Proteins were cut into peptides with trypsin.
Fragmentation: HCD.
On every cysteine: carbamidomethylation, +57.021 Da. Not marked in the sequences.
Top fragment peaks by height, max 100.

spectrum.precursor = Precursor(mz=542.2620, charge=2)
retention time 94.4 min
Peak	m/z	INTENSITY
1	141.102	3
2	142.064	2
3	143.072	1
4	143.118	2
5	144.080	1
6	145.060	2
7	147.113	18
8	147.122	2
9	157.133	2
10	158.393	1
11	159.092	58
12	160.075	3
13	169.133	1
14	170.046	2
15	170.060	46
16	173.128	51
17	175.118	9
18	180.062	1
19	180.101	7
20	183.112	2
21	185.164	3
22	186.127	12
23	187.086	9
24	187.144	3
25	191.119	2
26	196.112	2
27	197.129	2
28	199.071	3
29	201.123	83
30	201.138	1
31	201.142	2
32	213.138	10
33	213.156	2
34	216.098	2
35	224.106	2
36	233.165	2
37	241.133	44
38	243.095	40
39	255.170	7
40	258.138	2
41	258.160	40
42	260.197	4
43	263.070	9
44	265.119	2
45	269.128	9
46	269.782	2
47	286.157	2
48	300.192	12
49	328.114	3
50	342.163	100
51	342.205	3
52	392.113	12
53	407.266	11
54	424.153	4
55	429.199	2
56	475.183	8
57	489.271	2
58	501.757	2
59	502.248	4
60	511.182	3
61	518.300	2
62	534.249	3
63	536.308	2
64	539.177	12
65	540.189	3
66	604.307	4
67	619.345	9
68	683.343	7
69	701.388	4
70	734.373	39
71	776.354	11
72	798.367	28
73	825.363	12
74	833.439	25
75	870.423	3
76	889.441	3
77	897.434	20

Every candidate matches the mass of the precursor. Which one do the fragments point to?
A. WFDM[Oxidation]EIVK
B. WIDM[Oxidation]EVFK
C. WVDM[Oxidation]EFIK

C

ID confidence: very high
Annotated peaks: y1 (147.113), immonium W (159.092), a2 (258.160), y2 (260.197), b2 (286.157), internal DM[Oxidation]E (392.113), y3 (407.266), internal M[Oxidation]EF (424.153), y4-H2O (518.300), y4 (536.308), internal DM[Oxidation]EF (539.177), y5-CH4SO (619.345), y5 (683.343), y6-CH4SO (734.373), y6 (798.367), y7-CH4SO (833.439), y7 (897.434)